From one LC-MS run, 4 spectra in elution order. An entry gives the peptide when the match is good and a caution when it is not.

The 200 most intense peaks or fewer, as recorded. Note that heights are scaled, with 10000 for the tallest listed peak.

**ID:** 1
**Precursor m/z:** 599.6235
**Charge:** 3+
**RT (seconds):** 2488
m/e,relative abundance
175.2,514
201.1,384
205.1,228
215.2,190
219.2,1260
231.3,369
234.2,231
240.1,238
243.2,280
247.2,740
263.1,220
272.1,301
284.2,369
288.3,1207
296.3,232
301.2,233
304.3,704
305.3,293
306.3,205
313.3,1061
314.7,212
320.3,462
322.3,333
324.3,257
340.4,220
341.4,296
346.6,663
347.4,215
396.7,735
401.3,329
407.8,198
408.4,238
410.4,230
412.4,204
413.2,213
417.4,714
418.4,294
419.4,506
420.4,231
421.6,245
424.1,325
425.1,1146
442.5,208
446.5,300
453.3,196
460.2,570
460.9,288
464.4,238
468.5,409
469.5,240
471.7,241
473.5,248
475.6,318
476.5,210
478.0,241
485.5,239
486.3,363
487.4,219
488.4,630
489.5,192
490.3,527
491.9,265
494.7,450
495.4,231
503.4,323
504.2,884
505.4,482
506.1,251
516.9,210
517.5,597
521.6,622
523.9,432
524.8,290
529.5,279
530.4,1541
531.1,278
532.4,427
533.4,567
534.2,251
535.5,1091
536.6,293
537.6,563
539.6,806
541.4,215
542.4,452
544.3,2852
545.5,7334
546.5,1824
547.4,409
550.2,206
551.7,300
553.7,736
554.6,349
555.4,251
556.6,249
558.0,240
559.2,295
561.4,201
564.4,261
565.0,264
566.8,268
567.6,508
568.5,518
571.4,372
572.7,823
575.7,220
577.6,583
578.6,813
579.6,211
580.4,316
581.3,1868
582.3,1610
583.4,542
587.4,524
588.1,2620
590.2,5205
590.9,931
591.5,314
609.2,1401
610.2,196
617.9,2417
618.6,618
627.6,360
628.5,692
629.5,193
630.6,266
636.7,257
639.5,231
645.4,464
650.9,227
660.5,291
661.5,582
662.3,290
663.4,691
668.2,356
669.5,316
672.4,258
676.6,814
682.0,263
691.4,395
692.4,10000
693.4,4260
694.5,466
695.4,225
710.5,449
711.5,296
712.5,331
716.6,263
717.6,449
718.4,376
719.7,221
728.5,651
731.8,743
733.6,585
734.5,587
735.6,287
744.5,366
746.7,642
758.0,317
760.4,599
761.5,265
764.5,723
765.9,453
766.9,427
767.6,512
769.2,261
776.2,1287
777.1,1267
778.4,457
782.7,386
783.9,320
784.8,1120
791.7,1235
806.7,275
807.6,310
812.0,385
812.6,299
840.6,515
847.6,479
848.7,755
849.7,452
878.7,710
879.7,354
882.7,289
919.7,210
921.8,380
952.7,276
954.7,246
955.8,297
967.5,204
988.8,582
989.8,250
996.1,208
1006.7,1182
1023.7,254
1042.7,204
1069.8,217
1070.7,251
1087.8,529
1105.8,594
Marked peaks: y1 (175.2); y2 (288.3); y4 (488.4); y5 (545.5); y6 (692.4); y7 (791.7); y11++ (590.2); y14++ (776.2); b2 (247.2); b4 (490.3); b6 (734.5); b7++ (425.1); b9 (1006.7); b9++ (504.2); b10-H2O++ (544.3); b11-H2O++ (617.9); a2 (219.2); y4 13C (489.5); y5 13C (546.5); y6 13C (693.4); b6 13C (735.6)
Sequences that fit:
- VFDKES[+27.9949]NGTVM[+15.9949]GAELR | 80%
- another sequence or form | 20%

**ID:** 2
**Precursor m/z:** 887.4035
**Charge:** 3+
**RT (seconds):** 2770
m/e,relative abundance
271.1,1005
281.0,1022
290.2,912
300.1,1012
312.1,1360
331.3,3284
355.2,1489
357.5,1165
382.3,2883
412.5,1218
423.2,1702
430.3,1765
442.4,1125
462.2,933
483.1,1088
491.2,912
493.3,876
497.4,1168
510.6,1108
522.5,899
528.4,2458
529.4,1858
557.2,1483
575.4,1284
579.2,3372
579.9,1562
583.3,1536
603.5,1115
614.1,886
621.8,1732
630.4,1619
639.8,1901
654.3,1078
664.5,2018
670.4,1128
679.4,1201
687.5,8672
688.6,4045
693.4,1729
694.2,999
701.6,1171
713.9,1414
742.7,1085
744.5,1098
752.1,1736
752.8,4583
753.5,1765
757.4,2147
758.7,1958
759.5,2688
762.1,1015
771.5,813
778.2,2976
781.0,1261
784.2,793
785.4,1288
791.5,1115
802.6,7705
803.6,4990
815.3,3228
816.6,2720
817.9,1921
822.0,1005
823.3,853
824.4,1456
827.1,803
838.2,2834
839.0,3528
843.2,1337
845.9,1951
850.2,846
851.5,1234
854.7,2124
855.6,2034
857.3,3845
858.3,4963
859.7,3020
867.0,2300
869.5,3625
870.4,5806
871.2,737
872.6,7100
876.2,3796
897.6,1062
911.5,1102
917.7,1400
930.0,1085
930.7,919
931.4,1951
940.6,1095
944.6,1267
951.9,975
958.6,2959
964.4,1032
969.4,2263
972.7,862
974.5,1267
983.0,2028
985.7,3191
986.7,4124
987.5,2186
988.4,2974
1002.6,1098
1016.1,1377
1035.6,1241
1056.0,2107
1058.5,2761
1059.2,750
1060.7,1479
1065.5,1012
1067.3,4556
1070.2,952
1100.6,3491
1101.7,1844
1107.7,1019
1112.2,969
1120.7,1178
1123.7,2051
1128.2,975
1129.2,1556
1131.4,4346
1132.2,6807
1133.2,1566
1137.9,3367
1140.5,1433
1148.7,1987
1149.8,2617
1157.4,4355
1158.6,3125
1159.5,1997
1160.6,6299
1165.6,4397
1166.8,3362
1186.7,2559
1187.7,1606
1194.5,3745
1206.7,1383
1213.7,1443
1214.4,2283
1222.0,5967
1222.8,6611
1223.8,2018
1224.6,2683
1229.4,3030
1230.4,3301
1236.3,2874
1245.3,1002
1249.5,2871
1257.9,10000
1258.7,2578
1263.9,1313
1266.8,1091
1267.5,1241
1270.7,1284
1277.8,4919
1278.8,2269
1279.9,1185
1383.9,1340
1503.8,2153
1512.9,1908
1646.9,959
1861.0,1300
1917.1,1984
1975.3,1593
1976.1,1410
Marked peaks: y3 (331.3); y6 (687.5); y7 (802.6); y8 (917.7); y10 (1148.7); y11 (1277.8); y11++ (639.8); y13 (1503.8); y13++ (752.8); y18++ (1067.3); y19++ (1131.4); b4 (528.4); b7 (985.7); b10 (1270.7); b11 (1383.9); b12 (1512.9); b14++ (872.6); b15++ (930.0); b17++ (1065.5); b19++ (1165.6); b20++ (1222.0); b20+++ (815.3); b21++ (1257.9); y4-H2O (442.4); b9-NH3 (1140.5); b5-H2O or y6-NH3 (670.4); y6 13C (688.6); y7 13C (803.6); y11 13C (1278.8)
Sequences that fit:
- VNK[+57.0215]EC[+57.0215]C[+57.0215]HGDLLEC[+57.0215]ADDRAELAK | 35%
- [+57.0215]-VNKEC[+57.0215]C[+57.0215]HGDLLEC[+57.0215]ADDRAELAK | 30%
- another sequence or form | 35%

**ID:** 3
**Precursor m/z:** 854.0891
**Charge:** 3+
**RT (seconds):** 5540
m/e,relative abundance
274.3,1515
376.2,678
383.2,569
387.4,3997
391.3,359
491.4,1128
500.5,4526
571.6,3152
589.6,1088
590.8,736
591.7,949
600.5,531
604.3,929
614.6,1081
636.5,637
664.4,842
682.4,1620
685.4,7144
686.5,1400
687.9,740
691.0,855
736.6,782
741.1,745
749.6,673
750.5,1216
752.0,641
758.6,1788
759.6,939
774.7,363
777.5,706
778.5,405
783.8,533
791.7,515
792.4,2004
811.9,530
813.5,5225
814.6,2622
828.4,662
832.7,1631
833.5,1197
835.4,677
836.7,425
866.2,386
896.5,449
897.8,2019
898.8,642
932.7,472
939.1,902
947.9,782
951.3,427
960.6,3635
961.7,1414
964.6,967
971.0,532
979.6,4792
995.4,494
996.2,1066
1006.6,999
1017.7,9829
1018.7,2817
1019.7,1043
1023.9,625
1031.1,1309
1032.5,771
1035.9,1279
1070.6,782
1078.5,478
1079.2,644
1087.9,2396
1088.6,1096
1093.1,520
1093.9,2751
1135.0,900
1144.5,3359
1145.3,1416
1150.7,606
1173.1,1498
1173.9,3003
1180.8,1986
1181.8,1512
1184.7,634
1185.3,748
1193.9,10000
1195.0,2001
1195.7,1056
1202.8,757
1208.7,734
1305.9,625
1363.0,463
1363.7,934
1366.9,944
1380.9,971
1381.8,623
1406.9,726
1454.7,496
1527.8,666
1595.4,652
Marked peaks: y2 (274.3); y3 (387.4); y4 (500.5); y5 (571.6); y6 (685.4); y7 (813.5); y8 (960.6); y9 (1017.7); y10 (1180.8); y11 (1366.9); y15++ (897.8); y17++ (1035.9); y19++ (1173.1); b3 (376.2); b4 (491.4); b5 (604.3); b7 (896.5); b11 (1380.9); b17++ (1031.1); b18++ (1087.9); b19++ (1144.5); b20++ (1193.9); b6-NH3 (750.5); b8-H2O (1006.6); b11-NH3 (1363.7); b20-H2O++ (1184.7); b11++ or y17+++ (691.0); y6 13C (686.5); y7 13C (814.6); y8 13C (961.7); y9 13C (1018.7); y10 13C (1181.8); b11 13C (1381.8)
Sequences that fit:
- TNC[+57.0215]DLYEKLGE[+57.0215]YGFQNAILVR | 45%
- TNC[+57.0215]DLYEK[+57.0215]LGEYGFQNAILVR | 25%
- another sequence or form | 30%

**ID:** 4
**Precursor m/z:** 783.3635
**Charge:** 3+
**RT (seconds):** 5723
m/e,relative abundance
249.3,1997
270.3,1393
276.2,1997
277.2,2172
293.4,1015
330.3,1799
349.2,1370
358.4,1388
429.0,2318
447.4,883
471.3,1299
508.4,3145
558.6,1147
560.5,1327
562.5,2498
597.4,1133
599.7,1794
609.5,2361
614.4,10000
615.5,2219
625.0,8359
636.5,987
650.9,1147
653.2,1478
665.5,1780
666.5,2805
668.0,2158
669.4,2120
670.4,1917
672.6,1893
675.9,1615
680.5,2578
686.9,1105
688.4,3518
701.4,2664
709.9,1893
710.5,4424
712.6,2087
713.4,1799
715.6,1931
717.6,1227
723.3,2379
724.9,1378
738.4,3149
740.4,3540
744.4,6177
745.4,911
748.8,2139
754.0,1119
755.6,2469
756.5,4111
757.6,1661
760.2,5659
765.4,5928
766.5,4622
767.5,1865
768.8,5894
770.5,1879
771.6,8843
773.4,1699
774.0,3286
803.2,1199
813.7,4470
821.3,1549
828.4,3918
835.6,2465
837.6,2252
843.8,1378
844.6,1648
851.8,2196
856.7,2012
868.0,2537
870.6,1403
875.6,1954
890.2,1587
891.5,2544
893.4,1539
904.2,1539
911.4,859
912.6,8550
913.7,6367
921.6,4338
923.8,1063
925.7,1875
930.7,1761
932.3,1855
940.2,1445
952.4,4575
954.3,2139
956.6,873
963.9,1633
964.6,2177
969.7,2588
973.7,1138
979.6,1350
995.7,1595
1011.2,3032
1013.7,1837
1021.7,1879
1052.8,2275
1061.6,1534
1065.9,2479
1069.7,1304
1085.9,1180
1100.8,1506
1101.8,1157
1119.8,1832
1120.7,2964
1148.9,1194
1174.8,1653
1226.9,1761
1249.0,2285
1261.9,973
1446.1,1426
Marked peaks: y2 (276.2); y4 (508.4); y5 (609.5); y6 (756.5); y8 (912.6); y9 (1013.7); y10 (1100.8); b10 (1119.8); b10++ (560.5); b11++ (625.0); b16++ (870.6); y7-H2O (837.6); b7-H2O (740.4); b14-H2O++ or y6-H2O (738.4); y6 13C (757.6); y8 13C (913.7)
Sequences that fit:
- [+57.0215]-WGEAGAEYVVESTGVFTTMEK | 35%
- another sequence or form | 65%

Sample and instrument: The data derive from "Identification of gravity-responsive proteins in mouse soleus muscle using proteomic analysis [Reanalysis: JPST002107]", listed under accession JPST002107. Sample species: Mus musculus. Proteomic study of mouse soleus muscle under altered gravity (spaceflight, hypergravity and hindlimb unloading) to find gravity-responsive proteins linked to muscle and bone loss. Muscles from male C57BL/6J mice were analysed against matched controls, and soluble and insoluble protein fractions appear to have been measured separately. Experimental condition: strain: C57BL/6J; material: soleus muscle; treatment: spaceflight. enzyme=trypsin. Acquisition was done on LTQ Orbitrap Elite. Expect fragment mass errors of up to 0.5 m/z.